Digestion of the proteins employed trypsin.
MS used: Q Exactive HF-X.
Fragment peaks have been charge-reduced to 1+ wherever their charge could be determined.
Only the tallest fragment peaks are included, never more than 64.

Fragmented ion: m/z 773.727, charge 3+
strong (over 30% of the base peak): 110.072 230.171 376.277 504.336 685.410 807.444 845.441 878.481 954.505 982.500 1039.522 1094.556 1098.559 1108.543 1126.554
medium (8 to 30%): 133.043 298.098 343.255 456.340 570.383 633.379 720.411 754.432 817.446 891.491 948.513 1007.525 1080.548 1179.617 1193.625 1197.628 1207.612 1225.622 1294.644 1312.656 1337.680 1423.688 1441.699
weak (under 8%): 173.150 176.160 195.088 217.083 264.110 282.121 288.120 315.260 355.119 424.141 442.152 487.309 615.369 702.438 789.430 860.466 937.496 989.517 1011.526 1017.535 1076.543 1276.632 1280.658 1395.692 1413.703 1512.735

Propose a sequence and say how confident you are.
[+229.1629]-LINDC[+57.0215]HGSVSEASSEQK[+229.1629] (0.99)

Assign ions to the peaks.
m/z 376.277: y1
m/z 504.336: y2
m/z 633.379: y3
m/z 720.411: y4
m/z 807.444: y5
m/z 878.481: y6
m/z 1007.525: y7
m/z 1094.556: y8
m/z 1193.625: y9
m/z 1280.658: y10
m/z 1337.680: y11
m/z 343.255: b1
m/z 456.340: b2
m/z 570.383: b3
m/z 685.410: b4
m/z 845.441: b5
m/z 982.500: b6
m/z 1039.522: b7
m/z 1126.554: b8
m/z 1225.622: b9
m/z 1312.656: b10
m/z 1441.699: b11
m/z 1512.735: b12
m/z 487.309: y2-NH3
m/z 615.369: y3-H2O
m/z 789.430: y5-H2O
m/z 860.466: y6-H2O
m/z 989.517: y7-H2O
m/z 1076.543: y8-H2O
m/z 1108.543: b8-H2O
m/z 1207.612: b9-H2O
m/z 1294.644: b10-H2O
m/z 1423.688: b11-H2O
m/z 315.260: a1
m/z 817.446: a5
m/z 954.505: a6
m/z 1011.526: a7
m/z 1098.559: a8
m/z 1197.628: a9
m/z 1413.703: a11
m/z 195.088: HG internal
m/z 217.083: SE internal
m/z 264.110: HGS-H2O internal
m/z 282.121: HGS internal
m/z 288.120: SEA internal
m/z 298.098: C[+57.0215]H internal
m/z 355.119: C[+57.0215]HG internal
m/z 442.152: C[+57.0215]HGS internal
m/z 110.072: H immonium
m/z 133.043: C(cam) immonium
m/z 230.171: whole tag

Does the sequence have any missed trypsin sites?
No.

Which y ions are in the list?
y1, y2, y3, y4, y5, y6, y7, y8, y9, y10 and y11.